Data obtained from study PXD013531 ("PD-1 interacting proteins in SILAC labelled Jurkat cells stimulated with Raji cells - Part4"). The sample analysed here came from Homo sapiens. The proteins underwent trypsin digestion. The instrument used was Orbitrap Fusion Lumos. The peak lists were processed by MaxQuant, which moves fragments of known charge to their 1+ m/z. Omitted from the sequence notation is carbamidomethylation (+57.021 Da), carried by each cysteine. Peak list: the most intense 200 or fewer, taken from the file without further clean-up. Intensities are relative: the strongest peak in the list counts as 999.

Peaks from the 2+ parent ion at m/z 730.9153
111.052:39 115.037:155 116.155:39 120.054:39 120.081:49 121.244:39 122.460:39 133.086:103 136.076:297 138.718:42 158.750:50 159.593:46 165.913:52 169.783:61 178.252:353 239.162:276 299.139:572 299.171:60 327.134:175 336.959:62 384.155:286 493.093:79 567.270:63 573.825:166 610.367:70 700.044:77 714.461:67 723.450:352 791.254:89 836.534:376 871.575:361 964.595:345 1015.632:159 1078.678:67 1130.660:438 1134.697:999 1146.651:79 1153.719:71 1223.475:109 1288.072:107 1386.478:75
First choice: YYGLQILENVIK[+8.0142]
Posterior probability: 0.99
Mods: a heavy SILAC label on K12
Calculated monoisotopic mass: 1459.8166 Da
Backbone bonds with an ion: 6 of 11
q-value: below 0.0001
Protein: Exportin-1 (XPO1, O14980)
Position in protein: 77-88
Observed mass: 1459.816 Da
Order taken from the database: E8-K12
Fragment matches:
ion	m/z
immonium Y	136.076
a2	299.139
int(GLQ)	299.171
b2	327.134
b3	384.155
y5	610.367
y6	723.450
y7	836.534
y8	964.595
y10	1134.697